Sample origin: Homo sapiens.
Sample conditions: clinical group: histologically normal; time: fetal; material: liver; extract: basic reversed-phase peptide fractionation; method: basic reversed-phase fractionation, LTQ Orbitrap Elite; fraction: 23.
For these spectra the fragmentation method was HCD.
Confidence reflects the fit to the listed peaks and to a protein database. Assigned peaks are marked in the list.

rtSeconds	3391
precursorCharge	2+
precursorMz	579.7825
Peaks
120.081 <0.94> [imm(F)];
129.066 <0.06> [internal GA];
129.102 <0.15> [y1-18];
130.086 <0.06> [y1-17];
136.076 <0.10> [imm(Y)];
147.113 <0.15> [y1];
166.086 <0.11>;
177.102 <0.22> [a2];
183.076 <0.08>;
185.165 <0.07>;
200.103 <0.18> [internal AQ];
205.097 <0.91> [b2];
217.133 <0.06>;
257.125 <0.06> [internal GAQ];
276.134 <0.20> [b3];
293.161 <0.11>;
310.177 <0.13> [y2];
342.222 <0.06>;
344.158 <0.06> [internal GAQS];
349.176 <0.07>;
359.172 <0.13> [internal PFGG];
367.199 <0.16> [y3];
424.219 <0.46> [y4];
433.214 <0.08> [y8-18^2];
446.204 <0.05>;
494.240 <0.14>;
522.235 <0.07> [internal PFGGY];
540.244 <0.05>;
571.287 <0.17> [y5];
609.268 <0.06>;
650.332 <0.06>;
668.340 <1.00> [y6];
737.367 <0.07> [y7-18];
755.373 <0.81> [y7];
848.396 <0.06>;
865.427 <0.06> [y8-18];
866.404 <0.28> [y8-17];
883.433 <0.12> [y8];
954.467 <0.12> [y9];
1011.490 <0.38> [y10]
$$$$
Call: FGAQSPFGGYK (confidence 99%)
PTMs: none | Error: -0.1 ppm | Matched intensity: 88% | From protein: Aldehyde dehydrogenase, mitochondrial (ALDH2, P05091) | Order not shown by the fragments: none